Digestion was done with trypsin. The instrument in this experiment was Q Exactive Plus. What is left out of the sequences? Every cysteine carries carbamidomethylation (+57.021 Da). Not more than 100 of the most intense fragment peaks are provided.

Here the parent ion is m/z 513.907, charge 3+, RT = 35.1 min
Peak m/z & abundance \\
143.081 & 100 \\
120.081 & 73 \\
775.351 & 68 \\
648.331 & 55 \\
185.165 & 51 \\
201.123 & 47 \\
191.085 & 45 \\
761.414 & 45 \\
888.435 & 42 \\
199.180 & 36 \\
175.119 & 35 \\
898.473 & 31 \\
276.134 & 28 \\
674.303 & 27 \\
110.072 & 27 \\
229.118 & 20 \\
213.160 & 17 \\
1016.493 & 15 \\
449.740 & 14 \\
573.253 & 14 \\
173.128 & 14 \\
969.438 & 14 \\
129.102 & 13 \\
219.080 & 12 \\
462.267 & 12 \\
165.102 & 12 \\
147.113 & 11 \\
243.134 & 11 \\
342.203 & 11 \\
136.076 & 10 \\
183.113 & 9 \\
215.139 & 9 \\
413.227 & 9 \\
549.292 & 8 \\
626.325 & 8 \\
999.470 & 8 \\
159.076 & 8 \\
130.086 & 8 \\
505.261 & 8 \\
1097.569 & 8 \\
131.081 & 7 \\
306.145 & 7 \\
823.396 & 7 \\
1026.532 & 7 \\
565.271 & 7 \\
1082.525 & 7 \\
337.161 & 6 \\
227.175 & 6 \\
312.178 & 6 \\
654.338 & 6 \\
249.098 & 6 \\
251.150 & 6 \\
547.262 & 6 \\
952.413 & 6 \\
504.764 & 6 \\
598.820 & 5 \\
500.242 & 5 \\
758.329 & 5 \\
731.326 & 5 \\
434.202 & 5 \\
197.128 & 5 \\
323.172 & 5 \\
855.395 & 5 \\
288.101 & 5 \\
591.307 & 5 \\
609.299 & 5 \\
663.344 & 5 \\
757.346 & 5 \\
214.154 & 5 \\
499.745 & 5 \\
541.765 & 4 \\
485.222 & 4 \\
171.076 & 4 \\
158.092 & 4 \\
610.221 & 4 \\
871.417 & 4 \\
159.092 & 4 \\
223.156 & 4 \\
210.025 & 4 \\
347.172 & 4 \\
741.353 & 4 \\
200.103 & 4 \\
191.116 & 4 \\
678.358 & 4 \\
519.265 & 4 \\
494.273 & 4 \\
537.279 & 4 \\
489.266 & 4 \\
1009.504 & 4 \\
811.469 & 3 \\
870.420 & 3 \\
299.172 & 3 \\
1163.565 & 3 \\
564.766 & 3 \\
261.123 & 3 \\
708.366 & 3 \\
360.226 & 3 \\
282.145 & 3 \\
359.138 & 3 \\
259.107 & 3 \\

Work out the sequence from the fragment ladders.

The precursor ion at m/z 513.907 carries charge 3+, so its neutral mass is 1538.699 Da.

y ions, from the C-terminus, starting at water plus a proton (19.018):
y1 175.119: +156.101 = R
y2 312.178: +137.059 = H
y3 413.227: +101.049 = T
y4 573.253: +160.026 = C(+57.02)
y5 674.303: +101.050 = T
y6 775.351: +101.048 = T
y7 888.435: +113.084 = L/I
y8 1016.493: +128.058 = Q
y9 1163.565: +147.072 = F
Remainder from the last y ion to MH+: 376.14 = a gap that this step does not resolve

The steps fix (376.14 Da)FQLTTCTHR, where a mass stands for residues that they leave open. L stands for leucine or isoleucine, which have the same mass.

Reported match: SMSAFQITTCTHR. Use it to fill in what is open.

376.14: SMSA, 376.142 by calculation
Total: 1538.697 Da calculated, 1538.699 Da from the precursor.

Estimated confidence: 0.99
What each peak is:
175.119 y1+ +R
312.178 y2+ +H
413.227 y3+ +T
573.253 y4+ +C
674.303 y5+ +T
775.351 y6+ +T
888.435 y7+ +I
1016.493 y8+ +Q
1163.565 y9+ +F
219.080 b2+ +SM
158.092 y1-NH3+
757.346 y6-H2O+
758.329 y6-NH3+
870.420 y7-H2O+
871.417 y7-NH3+
999.470 y8-NH3+
499.745 y8-H2O++
500.242 y8-NH3++
288.101 b3-H2O+
359.138 b4-H2O+
191.085 a2+
306.145 internal-SAF
347.172 internal-AFQ
434.202 internal-SAFQ
110.072 imm(H)
120.081 imm(F)